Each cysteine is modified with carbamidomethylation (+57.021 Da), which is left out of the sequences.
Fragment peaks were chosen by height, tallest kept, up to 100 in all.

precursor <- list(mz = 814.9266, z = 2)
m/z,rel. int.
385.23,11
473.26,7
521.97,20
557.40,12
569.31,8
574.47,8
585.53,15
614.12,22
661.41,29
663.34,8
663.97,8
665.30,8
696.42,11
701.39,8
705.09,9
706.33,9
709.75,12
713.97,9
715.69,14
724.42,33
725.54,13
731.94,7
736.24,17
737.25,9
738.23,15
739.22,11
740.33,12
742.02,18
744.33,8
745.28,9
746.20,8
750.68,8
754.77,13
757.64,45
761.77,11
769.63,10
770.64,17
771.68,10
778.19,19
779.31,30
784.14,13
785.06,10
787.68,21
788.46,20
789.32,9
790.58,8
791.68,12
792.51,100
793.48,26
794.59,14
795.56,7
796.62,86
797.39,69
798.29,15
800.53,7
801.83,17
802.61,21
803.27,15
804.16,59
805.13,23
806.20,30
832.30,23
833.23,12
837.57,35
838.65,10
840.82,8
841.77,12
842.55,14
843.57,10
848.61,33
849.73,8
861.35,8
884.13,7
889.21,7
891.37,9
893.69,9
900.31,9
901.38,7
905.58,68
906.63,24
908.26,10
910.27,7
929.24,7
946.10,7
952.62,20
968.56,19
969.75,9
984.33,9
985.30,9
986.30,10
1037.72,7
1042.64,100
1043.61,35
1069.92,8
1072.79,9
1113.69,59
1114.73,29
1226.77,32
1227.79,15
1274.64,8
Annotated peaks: 473.26 is y4 | 574.47 is y5 +T | 661.41 is y6 +S | 792.51 is y7 +M | 905.58 is y8 +I | 1042.64 is y9 +H | 521.97 is y9 2+ | 1113.69 is y10 +A | 1226.77 is y11 +L | 614.12 is y11 2+ | 713.97 is y13 2+ +TV | 757.64 is y14 2+ +S | 724.42 is b7 | 837.57 is b8 +I | 968.56 is b9 +M | 385.23 is b4-H2O | 569.31 is b6-H2O | 1037.72 is b10-H2O | 557.40 is y5-NH3 or y10 2+ | 806.20 is parent-H2O 2+ | 725.54 is b7 isotope | 793.48 is y7 isotope | 838.65 is b8 isotope | 906.63 is y8 isotope | 969.75 is b9 isotope | 1043.61 is y9 isotope | 1114.73 is y10 isotope | 1227.79 is y11 isotope
Matches: {"DSTVLAHIMSTLNAR": "99%"}
Mods: none; Formula: C68H117N21O23S; Theoretical neutral mass: 1627.8352 Da; Mass error: +2.1 ppm; Backbone bonds with an ion: 10 of 14; Protein: Cytoplasmic tRNA 2-thiolation protein 1 (NCS6, A8JF71); Protein's organism: Chlamydomonas reinhardtii

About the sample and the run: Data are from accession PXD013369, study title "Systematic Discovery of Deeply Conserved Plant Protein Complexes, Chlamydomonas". The sample derives from Chlamydomonas reinhardtii. Sample details: run type: fraction series; strain: UTEX 2337 (cell wall-less); material: whole cells; extract: nuclear extract (CelLytic PN kit); method: size exclusion fractionation (BioSep-SEC-s4000), Orbitrap Fusion; fraction: 27. The enzyme used for digestion was trypsin. Fragment tolerance: 0.5 m/z.